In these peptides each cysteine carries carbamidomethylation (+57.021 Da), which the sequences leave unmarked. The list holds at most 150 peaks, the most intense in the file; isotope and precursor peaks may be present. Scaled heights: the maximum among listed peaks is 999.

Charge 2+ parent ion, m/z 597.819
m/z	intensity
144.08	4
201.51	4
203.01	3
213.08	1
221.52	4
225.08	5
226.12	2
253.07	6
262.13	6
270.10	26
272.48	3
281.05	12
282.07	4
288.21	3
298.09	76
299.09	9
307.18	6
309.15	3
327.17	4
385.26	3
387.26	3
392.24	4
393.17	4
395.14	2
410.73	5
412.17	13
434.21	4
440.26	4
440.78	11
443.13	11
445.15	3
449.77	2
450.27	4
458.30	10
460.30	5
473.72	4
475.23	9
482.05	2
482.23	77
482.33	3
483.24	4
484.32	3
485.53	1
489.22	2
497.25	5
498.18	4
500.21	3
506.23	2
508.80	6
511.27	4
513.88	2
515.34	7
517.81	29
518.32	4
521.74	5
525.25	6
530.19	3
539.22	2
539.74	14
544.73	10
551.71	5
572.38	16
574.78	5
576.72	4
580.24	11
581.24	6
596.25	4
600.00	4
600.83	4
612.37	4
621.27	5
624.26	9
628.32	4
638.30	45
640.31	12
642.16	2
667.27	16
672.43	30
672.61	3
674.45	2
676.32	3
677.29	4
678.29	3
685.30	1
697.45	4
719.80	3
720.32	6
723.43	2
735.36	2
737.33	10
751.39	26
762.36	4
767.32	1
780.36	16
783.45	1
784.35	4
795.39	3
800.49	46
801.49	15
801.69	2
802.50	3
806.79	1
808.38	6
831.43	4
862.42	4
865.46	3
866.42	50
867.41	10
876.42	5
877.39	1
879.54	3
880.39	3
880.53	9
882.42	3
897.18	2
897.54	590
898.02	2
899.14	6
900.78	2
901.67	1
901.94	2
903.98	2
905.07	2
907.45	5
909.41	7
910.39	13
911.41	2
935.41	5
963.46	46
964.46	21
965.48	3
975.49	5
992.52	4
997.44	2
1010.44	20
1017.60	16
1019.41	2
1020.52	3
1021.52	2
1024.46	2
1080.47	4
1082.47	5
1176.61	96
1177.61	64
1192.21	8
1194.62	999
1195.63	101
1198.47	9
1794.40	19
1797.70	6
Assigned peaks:
387.26  y3
458.30  y4
672.43  y6
800.49  y7
897.54  y8
517.81  y9^2+
298.09  b2
395.14  b3
624.26  b5
737.33  b6
808.38  b7
1020.52  b9
879.54  y8-18
508.80  y9-18^2+
270.10  a2
596.25  a5
992.52  a9
1194.62  precursor
327.17  internal PQT
299.09  b2 13C
801.49  y7 13C
802.50  y7 13C2
1021.52  b9 13C
1195.63  precursor 13C
Proposed peptide: CHPQTLAVLR
ID confidence: 0.99
Molecular formula: C51H87N17O14S | Calculated monoisotopic mass: 1193.6339 Da | Explained intensity: 66% | Species: Periconia digitata | Measured neutral mass: 1193.623 Da
Probable second peptide in the scan: DDPDIYYHR, charge 2, m/z 597.26; its peaks: b4 443.13, y3 475.23, y4 638.30, y5 751.39, y7 963.46

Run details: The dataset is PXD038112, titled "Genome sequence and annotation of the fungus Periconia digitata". Sample from Periconia digitata. Experimental condition: strain: Y3 (CNCM I-4278); material: mycelium. Protein digestion was performed with trypsin. The instrument used was timsTOF Pro.